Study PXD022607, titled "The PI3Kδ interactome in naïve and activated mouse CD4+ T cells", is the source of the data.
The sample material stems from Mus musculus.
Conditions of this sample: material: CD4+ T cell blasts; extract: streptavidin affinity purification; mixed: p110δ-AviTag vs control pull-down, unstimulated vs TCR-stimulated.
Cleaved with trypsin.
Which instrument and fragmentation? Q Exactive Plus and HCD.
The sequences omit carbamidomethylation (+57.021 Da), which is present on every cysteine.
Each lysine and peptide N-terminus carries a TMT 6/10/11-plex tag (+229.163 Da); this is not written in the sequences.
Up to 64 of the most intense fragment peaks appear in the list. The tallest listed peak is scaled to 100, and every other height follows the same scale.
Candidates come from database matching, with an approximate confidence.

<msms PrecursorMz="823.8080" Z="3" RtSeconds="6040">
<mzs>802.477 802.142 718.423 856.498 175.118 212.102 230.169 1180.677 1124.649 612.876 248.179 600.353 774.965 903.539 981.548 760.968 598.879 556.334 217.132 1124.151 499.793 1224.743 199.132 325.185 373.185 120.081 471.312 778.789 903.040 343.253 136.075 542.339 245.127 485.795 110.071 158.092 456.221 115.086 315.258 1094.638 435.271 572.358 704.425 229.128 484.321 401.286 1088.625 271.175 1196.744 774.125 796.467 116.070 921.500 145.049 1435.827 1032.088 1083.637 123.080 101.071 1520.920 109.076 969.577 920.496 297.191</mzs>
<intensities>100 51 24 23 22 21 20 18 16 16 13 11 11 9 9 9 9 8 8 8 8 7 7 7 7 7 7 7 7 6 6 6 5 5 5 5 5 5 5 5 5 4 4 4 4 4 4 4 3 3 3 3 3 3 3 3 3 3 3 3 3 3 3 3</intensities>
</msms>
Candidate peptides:
#1 LQELRELIPNIPFQM[+15.9949]LLR as its M+1 isotope (prob. 0.90)
Elemental formula: C110[13C]4H191N28[15N]O29S; Calculated mass: 2467.4188 Da; Matched intensity: 68%; Cleavages seen: 11 of 17; Neutral mass: 2468.402 Da (M+1 peak); Residues whose order the peaks leave open: L4-R5, P9-N10, P12-M15
Explained peaks:
- 175.118: y1
- 401.286: y3
- 920.496: y7
- 343.253: b1
- 471.312: b2
- 600.353: b3
- 435.271: b5++
- 499.793: b6++
- 556.334: b7++
- 1224.743: b8
- 612.876: b8++
- 1435.827: b10
- 718.423: b10++
- 774.965: b11++
- 158.092: y1-NH3
- 271.175: y2-NH3
- 484.321: y4-CH4SO
- 856.498: y7-CH4SO
- 969.577: y8-CH4SO
- 1180.677: y10-CH4SO
- 981.548: b6-NH3
- 1094.638: b7-NH3
- 315.258: a1
- 572.358: a3
- 1196.744: a8
- 802.142: p-CH4SO+++
- 325.185: internal-IPN
- 373.185: internal-PFQ
- 101.071: immonium Q
- 120.081: immonium F
- 230.169: cleaved tag
- 802.477: p-CH4SO+++ 13C
- 921.500: y7 13C